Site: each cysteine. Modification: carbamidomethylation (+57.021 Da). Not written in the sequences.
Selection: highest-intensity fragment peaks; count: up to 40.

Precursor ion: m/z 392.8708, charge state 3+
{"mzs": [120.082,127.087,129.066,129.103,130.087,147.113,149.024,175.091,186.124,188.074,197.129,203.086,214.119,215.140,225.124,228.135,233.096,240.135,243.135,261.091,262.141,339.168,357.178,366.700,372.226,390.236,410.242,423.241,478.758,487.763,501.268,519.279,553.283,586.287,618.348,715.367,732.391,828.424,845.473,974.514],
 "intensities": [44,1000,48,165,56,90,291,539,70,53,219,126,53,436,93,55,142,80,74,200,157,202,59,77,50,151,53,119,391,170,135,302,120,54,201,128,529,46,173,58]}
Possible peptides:
* AMEINVEKDK | almost certain, 99%
Chemical formula: C49H85N13O18S
Explained intensity: 73%
Cleavages seen: 9 of 9
Neutral mass: 1175.591 Da
Explained peaks:
y1 147.113
y2 262.141
y3 390.236
y4 519.279
y5 618.348
y6 732.391
y6^2+ 366.700
y7 845.473
y7^2+ 423.241
y8 974.514
y8^2+ 487.763
y9^2+ 553.283
b2 203.086
y1-H2O 129.103
y1-NH3 130.087
y3-H2O 372.226
y4-H2O 501.268
y6-NH3 715.367
y8-H2O^2+ 478.758
a2 175.091
internal NV-CO 186.124
internal NV 214.119
internal EI-CO 215.140
internal EI-H2O 225.124
internal IN 228.135
internal ME-CO 233.096
internal EI 243.135
internal ME 261.091
internal EIN-H2O 339.168
internal EIN 357.178

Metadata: In terms of species, the sample is from Homo sapiens. For these spectra the fragmentation method was HCD.